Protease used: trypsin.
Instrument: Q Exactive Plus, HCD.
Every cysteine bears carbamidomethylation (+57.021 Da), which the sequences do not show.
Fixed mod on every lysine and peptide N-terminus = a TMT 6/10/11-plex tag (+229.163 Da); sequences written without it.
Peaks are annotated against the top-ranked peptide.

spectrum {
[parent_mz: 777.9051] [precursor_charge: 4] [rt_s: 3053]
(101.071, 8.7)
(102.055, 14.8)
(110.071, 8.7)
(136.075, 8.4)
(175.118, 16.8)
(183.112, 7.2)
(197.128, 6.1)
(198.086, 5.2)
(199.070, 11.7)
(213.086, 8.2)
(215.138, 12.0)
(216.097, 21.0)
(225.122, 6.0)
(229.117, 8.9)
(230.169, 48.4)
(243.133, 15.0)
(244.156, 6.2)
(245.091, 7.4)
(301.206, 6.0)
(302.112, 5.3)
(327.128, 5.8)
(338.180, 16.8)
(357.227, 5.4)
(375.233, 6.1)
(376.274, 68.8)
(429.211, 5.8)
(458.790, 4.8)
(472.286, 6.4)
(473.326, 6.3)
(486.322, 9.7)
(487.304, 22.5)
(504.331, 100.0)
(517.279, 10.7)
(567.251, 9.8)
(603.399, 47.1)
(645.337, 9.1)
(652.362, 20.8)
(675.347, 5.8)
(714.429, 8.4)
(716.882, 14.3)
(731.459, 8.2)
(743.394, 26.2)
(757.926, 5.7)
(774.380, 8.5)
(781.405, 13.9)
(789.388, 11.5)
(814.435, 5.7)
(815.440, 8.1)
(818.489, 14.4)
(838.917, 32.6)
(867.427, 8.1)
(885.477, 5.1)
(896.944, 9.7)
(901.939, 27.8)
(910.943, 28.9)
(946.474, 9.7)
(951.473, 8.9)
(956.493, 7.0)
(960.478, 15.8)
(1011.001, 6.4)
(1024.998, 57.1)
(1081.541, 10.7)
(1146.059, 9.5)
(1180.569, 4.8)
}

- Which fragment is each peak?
  101.071  immonium Q
102.055  immonium E
198.086  internal SQ-H2O
215.138  internal EL-CO
216.097  internal SQ
225.122  internal EL-H2O
229.117  internal VE
230.169  cleaved tag
243.133  internal EL
244.156  y2-NH3 2+
301.206  b1
376.274  y1
486.322  y2-H2O
487.304  y2-NH3
504.331  y2
517.279  b3
603.399  y3
645.337  b4
652.362  b8 2+
714.429  y4-NH3
716.882  b9 2+
731.459  y4
774.380  b5
781.405  b10 2+
818.489  y5
838.917  b11 2+
867.427  b12 2+
901.939  b13-H2O 2+
910.943  b13 2+
951.473  b14-H2O 2+
960.478  b14 2+
1024.998  b15 2+
1081.541  b16 2+
1146.059  b17 2+
1180.569  b18-H2O 2+

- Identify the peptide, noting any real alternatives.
  - ASEQETAKEEDGSVELESQVQK (prob. 99%)

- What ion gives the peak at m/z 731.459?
  It is y4 at m/z 731.459: the last 4 residues (QVQK), charge 1+.